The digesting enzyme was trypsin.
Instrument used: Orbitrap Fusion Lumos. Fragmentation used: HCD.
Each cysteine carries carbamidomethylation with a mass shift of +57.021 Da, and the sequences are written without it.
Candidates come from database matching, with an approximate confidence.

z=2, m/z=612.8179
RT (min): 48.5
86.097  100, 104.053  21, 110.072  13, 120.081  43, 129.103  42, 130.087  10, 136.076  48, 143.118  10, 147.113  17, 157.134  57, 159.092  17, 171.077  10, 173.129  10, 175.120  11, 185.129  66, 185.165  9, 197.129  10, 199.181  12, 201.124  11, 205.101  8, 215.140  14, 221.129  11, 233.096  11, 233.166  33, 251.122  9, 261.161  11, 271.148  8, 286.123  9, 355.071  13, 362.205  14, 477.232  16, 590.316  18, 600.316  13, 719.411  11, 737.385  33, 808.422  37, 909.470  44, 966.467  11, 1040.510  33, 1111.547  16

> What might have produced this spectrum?
IAMTAFLDSQK (confidence 99%)

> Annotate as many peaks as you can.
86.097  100 imm L/I, 104.053  21 imm M, 110.072  13 unknown, 120.081  43 imm F, 129.103  42 y1-H2O, 130.087  10 y1-NH3, 136.076  48 unknown, 143.118  10 unknown, 147.113  17 y1, 157.134  57 a2, 159.092  17 unknown, 171.077  10 unknown, 173.129  10 unknown, 175.120  11 unknown, 185.129  66 b2, 185.165  9 unknown, 197.129  10 unknown, 199.181  12 unknown, 201.124  11 unknown, 205.101  8 int. MT-CO, 215.140  14 unknown, 221.129  11 unknown, 233.096  11 int. MT, 233.166  33 int. FL-CO, 251.122  9 unknown, 261.161  11 int. FL, 271.148  8 unknown, 286.123  9 unknown, 355.071  13 unknown, 362.205  14 y3, 477.232  16 y4, 590.316  18 y5, 600.316  13 unknown, 719.411  11 unknown, 737.385  33 y6, 808.422  37 y7, 909.470  44 y8, 966.467  11 unknown, 1040.510  33 y9, 1111.547  16 y10

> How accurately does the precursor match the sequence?
That is an error of -0.6 ppm, since the calculated m/z is 612.8183.

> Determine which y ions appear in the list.
y1, y3, y4, y5, y6, y7, y8, y9 and y10.

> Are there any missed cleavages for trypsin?
There are none.

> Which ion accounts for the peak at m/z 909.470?
Peak at m/z 909.470, assigned y8: the last 8 residues (TAFLDSQK), charge 1+.